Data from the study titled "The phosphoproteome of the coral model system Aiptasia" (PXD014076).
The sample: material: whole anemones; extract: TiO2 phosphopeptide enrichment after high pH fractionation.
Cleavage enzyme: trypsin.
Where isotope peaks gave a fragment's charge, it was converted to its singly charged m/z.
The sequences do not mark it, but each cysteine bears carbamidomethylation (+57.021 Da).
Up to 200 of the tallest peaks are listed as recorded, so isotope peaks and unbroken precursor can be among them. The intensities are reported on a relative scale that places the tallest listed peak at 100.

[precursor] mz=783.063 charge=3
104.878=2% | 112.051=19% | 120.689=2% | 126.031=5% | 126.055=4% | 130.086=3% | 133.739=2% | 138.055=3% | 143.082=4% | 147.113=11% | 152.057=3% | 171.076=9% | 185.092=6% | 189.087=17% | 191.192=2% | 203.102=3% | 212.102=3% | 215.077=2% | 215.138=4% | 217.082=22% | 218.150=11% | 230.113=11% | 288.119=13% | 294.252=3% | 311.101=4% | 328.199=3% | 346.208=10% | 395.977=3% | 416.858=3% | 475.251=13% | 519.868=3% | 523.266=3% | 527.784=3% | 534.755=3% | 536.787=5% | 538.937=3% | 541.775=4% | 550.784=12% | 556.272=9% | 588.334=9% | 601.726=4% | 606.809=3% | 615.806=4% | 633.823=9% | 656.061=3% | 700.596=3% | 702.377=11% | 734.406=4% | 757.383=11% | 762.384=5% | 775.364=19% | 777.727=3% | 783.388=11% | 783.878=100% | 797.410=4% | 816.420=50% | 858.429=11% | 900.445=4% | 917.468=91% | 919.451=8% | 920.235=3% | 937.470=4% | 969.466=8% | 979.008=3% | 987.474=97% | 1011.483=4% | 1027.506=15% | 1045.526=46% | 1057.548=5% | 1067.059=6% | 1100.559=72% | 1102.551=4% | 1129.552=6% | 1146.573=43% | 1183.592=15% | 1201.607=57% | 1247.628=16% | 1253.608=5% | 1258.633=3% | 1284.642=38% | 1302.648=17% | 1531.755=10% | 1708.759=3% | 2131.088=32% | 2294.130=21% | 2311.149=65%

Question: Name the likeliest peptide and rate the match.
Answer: SEAVDRVTELTTQTNNLQ(deam)QAK
Posterior probability: 99%

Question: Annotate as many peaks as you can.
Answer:
147.113  y1
218.150  y2
346.208  y3
475.251  y4
588.334  y5
702.377  y6
816.420  y7
917.468  y8
1045.526  y9
523.266  y9++
1146.573  y10
1247.628  y11
2131.088  y19
217.082  b2
288.119  b3
757.383  b7
858.429  b8
987.474  b9
1100.559  b10
550.784  b10++
1201.607  b11
1302.648  b12
1531.755  b14
130.086  y1-NH3
328.199  y3-H2O
900.445  y8-NH3
1027.506  y9-H2O
1129.552  y10-NH3
615.806  y11-NH3++
1057.548  y19-NH3++
969.466  b9-H2O
541.775  b10-H2O++
1183.592  b11-H2O
1284.642  b12-H2O
189.087  a2
185.092  int. TT-H2O
203.102  int. TT
212.102  int. TQ-H2O
215.138  int. LT
230.113  int. TQ

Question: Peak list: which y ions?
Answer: y1, y2, y3, y4, y5, y6, y7, y8, y9, y10, y11 and y19.

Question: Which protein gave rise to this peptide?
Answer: Myosin heavy chain (A0A913XA98), residues 1693 to 1713 (not unique: other genes encoding it, 1).